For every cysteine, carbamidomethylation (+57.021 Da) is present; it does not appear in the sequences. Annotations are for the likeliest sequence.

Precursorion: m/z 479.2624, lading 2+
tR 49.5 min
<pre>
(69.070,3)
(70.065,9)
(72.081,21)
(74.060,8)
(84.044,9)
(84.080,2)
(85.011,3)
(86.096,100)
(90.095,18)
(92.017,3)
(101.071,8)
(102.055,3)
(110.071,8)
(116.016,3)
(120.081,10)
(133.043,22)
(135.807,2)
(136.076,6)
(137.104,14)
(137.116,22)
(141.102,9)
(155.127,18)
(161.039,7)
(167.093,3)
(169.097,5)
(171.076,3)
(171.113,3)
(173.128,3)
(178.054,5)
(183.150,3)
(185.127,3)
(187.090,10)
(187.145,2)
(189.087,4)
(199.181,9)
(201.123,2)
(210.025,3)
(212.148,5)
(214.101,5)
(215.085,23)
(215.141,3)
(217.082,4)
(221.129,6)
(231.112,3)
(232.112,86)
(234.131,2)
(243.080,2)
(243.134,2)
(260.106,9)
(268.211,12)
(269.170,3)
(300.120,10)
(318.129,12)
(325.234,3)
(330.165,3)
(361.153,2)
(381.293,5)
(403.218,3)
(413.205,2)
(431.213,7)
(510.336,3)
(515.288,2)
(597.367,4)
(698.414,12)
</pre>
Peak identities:
- 155.127: y1 +K[Label:13C(6)15N(2)]
- 268.211: y2 +L
- 381.293: y3 +L
- 510.336: y4 +E
- 597.367: y5 +S
- 698.414: y6 +T
- 260.106: b2 +CV
- 361.153: b3 +T
- 137.116: y1-H2O
- 133.043: a1
- 232.112: a2
- 171.076: int. TS-H2O
- 173.128: int. VT-CO
- 189.087: int. TS
- 201.123: int. VT
- 217.082: int. SE
- 243.134: int. EL
- 300.120: int. TSE-H2O
- 318.129: int. TSE
- 330.165: int. SEL
- 431.213: int. TSEL
- 72.081: V immonium
- 74.060: T immonium
- 84.044: E-H2O immonium
- 86.096: L/I immonium
- 102.055: E immonium
What it could be:
* CVTSELLK[Label:13C(6)15N(2)], 85%
* something else, 15%
Modified residues: a heavy SILAC label on K8 | Molecular formula: C34[13C]6H72N8[15N]2O14S | Theoretical neutral mass: 956.5092 Da | Share of listed intensity explained: 65% | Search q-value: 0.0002

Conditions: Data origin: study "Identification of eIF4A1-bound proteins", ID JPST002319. The sample derives from Homo sapiens. Experimental condition: strain: HEK293; material: cells; extract: streptavidin pulldown; silac mix: light naive cells vs heavy SBP-tagged eIF4A1-expressing cells. Cleavage enzyme: trypsin. MS instrument: Q Exactive.